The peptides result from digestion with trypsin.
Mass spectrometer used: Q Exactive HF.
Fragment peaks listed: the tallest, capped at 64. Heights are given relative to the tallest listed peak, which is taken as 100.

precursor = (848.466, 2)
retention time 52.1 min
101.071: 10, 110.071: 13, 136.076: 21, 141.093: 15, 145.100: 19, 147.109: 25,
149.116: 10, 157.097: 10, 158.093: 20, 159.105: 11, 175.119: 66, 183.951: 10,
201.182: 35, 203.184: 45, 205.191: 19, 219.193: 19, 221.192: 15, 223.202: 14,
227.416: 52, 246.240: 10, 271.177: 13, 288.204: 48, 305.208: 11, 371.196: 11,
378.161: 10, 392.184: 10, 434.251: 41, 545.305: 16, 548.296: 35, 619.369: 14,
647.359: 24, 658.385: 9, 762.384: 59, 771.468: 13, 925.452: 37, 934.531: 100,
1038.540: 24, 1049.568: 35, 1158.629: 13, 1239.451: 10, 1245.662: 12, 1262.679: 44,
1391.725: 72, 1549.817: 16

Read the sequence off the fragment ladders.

The precursor sits at m/z 848.466 with charge 2+, so the neutral mass is 1694.917 Da.

y series, read from the C-terminus, beginning at water plus a proton (19.018):
y1 175.119: +156.101 = R
y2 288.204: +113.085 = L/I
y4 545.305: +257.101 = a gap, perhaps A + W, or C(+57.02) + P, or E + Q
y5 658.385: +113.080 = L/I
y6 771.468: +113.083 = L/I
y7 934.531: +163.063 = Y
y8 1049.568: +115.037 = D
y10 1262.679: +213.111 = a gap, perhaps G + R, or N + V
Last y ion to MH+: 433.25 = E with the terminal +304.21

b series, N-terminal end first, starting from the mass of a proton (1.007):
b1 434.251: +433.244 = E with the terminal +304.21
b2 548.296: +114.045 = N
b3 647.359: +99.063 = V
b4 762.384: +115.025 = D
b5 925.452: +163.068 = Y
b6 1038.540: +113.088 = L/I

The steps fix [iTRAQ8plex]-ENVDYLL[257.101 Da]LR, where a mass stands for residues that they leave open. Leu and Ile weigh the same, so both are written L.

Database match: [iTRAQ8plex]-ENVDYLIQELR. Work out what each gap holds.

- QE: calculated 257.101, observed 257.101
The peptide's calculated mass is 1694.915 Da.

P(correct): 99%
Identified fragments: Imm-Q (101.071); Imm-Y (136.076); y1-NH3 (158.093); y1 (175.119); y2-NH3 (271.177); y2 (288.204); b1 (434.251); y4 (545.305); b2 (548.296); a3 (619.369); b3 (647.359); y5 (658.385); b4 (762.384); y6 (771.468); b5 (925.452); y7 (934.531); b6 (1038.540); y8 (1049.568); y10-NH3 (1245.662); y10 (1262.679); b9-NH3 (1391.725)